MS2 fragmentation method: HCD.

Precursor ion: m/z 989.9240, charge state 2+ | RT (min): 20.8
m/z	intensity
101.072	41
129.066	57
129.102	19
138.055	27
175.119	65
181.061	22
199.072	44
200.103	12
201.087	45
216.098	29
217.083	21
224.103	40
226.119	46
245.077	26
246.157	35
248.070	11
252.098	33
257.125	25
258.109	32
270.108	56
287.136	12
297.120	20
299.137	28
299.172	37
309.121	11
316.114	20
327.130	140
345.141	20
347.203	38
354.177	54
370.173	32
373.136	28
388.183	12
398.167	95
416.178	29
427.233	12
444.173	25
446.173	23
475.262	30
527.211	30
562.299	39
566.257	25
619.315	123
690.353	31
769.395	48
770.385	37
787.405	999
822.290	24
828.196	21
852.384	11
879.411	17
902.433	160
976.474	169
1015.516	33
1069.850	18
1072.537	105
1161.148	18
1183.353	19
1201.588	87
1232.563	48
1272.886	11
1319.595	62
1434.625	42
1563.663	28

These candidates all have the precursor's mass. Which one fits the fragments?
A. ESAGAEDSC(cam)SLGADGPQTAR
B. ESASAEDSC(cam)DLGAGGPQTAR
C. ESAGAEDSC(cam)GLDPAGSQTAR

Pick C, ESAGAEDSC(cam)GLDPAGSQTAR. Matched b and y ions per candidate: 12 for A, 5 for B and 18 for C.

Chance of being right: 99%
Matched peaks: Q immonium 101.072; AG internal 129.066; y1 175.119; b2-H2O 199.072; AGA internal 200.103; AE internal 201.087; SQ internal 216.098; b2 217.083; PAG internal 226.119; ED internal 245.077; y2 246.157; SC(cam) internal 248.070; GAE internal 258.109; b3-H2O 270.108; SAGA internal 287.136; AED internal 316.114; b4-H2O 327.130; b4 345.141; y3 347.203; GAED internal 373.136; a5 388.183; b5-H2O 398.167; b5 416.178; C(cam)GLD internal 446.173; y4 475.262; b6-H2O 527.211; y5 562.299; y6 619.315; y7 690.353; y8-H2O 769.395; y8-NH3 770.385; y8 787.405; y9 902.433; y10 1015.516; y11 1072.537; y12 1232.563; y13 1319.595; y14 1434.625; y15 1563.663